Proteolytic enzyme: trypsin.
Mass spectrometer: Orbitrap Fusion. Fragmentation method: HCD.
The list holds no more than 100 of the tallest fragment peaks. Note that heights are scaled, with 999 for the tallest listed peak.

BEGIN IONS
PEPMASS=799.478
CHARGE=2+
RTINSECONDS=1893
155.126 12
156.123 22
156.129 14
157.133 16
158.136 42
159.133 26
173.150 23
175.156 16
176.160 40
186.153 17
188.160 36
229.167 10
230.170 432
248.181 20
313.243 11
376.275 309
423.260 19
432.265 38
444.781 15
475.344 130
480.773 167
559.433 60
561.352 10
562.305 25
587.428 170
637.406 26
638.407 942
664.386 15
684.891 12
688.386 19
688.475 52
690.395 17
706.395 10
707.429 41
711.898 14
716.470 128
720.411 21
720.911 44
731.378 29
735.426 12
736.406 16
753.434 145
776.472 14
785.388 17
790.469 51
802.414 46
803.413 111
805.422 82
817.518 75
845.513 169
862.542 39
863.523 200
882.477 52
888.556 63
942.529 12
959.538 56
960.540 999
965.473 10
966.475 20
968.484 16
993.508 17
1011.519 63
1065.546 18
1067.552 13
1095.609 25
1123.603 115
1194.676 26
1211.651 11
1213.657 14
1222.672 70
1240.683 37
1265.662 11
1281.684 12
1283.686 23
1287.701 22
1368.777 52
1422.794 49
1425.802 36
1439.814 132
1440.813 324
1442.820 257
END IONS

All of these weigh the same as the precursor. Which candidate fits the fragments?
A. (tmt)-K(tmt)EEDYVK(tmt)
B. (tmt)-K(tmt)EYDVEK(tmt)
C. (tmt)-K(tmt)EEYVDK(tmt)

A, sequence (tmt)-K(tmt)EEDYVK(tmt). Totals of matched b and y ions: 14 for A, 6 for B and 8 for C.

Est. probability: 0.90
Fragment annotation: 960.540 b4; 638.407 y3; 230.170 tag ion; 376.275 y1; 587.428 b1; 845.513 b3; 480.773 b4++; 753.434 y4; 475.344 y2; 716.470 b2; 1123.603 b5; 817.518 a3; 1222.672 b6; 1011.519 y6; 559.433 a1; 688.475 a2; 882.477 y5; 790.469 p-H2O++; 1194.676 a6; 1095.609 a5; 562.305 b5++; 993.508 y6-H2O; 736.406 y4-NH3; 942.529 b4-H2O; 735.426 y4-H2O